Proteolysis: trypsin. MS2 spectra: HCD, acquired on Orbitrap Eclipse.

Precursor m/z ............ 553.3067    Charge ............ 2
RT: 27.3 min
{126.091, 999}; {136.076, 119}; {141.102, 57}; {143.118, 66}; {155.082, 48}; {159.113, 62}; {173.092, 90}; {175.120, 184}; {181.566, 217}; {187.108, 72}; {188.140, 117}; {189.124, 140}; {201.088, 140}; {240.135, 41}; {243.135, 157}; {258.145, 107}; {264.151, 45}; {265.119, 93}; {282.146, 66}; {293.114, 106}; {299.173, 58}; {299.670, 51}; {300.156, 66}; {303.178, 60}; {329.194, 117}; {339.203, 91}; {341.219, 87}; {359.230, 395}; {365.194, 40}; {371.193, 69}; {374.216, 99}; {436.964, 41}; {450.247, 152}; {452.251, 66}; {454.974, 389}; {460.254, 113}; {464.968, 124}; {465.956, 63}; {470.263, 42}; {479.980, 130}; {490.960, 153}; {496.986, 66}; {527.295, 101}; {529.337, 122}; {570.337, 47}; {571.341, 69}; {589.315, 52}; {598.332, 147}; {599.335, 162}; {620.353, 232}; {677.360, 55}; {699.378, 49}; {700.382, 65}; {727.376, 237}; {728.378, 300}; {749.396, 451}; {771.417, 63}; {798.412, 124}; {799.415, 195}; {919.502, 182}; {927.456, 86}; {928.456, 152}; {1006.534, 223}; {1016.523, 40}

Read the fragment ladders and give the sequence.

The 2+ precursor at m/z 553.3067 corresponds to a neutral mass of 1104.599 Da.

y fragments, read from the C-terminus, starting with one water and one proton (19.018):
y1 175.120: +156.102 = R
y2 303.178: +128.058 = Q
y3 450.247: +147.069 = F
y ion 620.353: +170.106 = a gap, perhaps A + V, or G + L/I
y ion 749.396: +129.043 = E
y ion 919.502: +170.106 = a gap, perhaps A + V, or G + L/I
y ion 1006.534: +87.032 = S
From the end of the y ladder to the whole peptide (MH+): 99.07 = V

So far the sequence reads VS[gap 170.106]E[gap 170.106]FQR, with masses in place of the unread parts.

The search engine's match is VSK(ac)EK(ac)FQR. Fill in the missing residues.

Gap 170.106 -> K(ac) (170.106)
Gap 170.106 -> K(ac) (170.106)
Whole peptide: calculated 1104.593 Da, measured 1104.599.

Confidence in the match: 90%
Fragment annotation:
  126.09 Imm-K(ac)-17
  143.12 Imm-K(ac)
  159.11 a2
  175.12 y1
  187.11 b2
  303.18 y2
  339.20 b3-18
  450.25 y3
  452.25 int K(ac)EK(ac)-18
  460.25 y6^2
  470.26 int K(ac)EK(ac)
  620.35 y4
  749.40 y5
  919.50 y6
  1006.53 y7